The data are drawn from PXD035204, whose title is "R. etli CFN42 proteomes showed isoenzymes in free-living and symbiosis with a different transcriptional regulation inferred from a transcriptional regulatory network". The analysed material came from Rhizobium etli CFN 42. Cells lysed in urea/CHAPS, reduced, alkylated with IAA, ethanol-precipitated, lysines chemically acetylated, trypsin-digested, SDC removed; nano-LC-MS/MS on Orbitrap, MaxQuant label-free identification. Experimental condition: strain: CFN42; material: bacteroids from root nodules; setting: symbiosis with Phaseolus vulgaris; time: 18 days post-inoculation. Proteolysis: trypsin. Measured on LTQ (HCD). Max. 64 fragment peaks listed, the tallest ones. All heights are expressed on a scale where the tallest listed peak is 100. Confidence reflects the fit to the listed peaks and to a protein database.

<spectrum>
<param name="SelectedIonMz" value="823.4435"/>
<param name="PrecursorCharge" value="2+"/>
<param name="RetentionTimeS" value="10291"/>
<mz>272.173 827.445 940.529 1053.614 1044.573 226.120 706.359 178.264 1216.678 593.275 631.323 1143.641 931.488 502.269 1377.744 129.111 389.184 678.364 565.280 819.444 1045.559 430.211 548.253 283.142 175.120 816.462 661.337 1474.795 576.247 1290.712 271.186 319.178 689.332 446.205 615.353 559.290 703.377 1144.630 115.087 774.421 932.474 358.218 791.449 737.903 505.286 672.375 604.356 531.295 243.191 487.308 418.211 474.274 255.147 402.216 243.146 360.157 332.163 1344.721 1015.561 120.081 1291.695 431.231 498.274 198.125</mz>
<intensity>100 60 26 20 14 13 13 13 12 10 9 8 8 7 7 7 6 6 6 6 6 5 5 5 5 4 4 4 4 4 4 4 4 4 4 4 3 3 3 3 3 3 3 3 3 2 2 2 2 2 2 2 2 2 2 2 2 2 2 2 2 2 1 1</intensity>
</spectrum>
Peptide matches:
1. FGPQYIIPVPFDPR: 99%
Elemental formula: C81H116N18O19
Error: +3.7 ppm
Matched intensity: 70%
Cleavages seen: 7 of 13
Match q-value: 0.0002
Protein match: Malate dehydrogenase (Oxaloacetate-decarboxylating) protein (tme, Q2KD75)
Protein positions: 383-396
Taxon: Rhizobium etli
Neutral mass: 1644.872 Da
Matched peaks: imm(F) 120.081, y1 175.120, internal PQ-28 198.125, internal PQ 226.120, y2-17 255.147, y2 272.173, internal GPQ 283.142, internal PFD 360.157, internal PQY 389.184, a4 402.216, b4 430.211, internal GPQY 446.205, internal PQYI 502.269, a5 565.280, b5-17 576.247, b5 593.275, internal PQYII 615.353, y5 631.323, a6 678.364, b6-17 689.332, b6 706.359, a7 791.449, b7 819.444, y7 827.445, y8 940.529, b9 1015.561, y9 1053.614, y10 1216.678